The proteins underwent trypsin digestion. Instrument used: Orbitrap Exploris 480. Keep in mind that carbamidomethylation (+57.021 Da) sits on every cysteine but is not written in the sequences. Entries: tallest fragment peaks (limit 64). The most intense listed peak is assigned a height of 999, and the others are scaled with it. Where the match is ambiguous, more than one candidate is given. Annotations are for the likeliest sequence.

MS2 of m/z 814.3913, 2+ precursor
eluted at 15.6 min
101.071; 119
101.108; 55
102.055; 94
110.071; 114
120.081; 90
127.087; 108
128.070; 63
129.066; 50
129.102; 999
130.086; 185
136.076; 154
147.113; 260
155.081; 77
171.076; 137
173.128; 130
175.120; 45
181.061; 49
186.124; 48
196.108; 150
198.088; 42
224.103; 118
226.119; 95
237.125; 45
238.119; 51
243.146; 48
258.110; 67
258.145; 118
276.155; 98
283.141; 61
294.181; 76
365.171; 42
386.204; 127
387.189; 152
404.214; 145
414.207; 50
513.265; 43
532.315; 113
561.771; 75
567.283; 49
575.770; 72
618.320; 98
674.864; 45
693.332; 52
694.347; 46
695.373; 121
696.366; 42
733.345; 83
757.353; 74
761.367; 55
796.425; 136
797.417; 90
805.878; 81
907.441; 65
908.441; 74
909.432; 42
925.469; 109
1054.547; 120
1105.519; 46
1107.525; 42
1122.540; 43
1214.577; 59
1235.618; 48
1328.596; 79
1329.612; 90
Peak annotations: 147.113 -> y1 | 294.181 -> y2 | 1054.547 -> y8 | 1214.577 -> y9 | 1328.596 -> y10 | 414.207 -> b4 | 129.102 -> y1-H2O | 130.086 -> y1-NH3 | 283.141 -> b3-NH3 | 805.878 -> p-NH3++ | 101.108 -> immonium K | 120.081 -> immonium F
Top hit: NGKNCPDKFCLFK [highly likely, 90%]
Formula: C71H110N20O20S2; Calculated monoisotopic mass: 1626.7647 Da; Mass error: +2.1 ppm; Explained intensity: 33%; Residues whose order the peaks leave open: N1-K3, P6-L11